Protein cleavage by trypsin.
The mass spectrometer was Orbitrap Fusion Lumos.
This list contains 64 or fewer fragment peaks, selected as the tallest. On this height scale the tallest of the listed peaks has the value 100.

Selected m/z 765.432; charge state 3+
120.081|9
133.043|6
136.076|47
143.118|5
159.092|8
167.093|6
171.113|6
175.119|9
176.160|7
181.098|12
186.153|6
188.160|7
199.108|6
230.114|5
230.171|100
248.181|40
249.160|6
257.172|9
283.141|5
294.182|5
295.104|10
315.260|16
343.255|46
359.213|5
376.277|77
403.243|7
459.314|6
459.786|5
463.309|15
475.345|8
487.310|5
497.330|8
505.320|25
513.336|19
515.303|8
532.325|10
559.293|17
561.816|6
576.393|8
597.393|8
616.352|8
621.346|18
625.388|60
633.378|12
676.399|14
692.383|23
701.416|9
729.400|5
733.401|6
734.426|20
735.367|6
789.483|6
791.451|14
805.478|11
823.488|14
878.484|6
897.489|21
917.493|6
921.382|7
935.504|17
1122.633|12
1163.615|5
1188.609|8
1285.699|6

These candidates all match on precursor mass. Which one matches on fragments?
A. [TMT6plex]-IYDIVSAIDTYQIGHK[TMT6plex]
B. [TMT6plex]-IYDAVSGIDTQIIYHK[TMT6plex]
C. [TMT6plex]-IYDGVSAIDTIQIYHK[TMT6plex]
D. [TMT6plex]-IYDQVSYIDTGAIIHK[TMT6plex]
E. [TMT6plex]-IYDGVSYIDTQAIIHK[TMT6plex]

B.

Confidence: very high, 99%
Ion assignments:
y1 +K[TMT6plex] 376.277
y2 +H 513.336
y2^2 257.172
y3 +Y 676.399
y4 +I 789.483
b1 +[TMT6plex]-I 343.255
b3 +YD 621.346
b4 +A 692.383
b5 +V 791.451
b6 +S 878.484
b7 +G 935.504
b9 +ID 1163.615
b7-18 917.493
a1 315.260
imm. Y 136.076
intact tag 230.171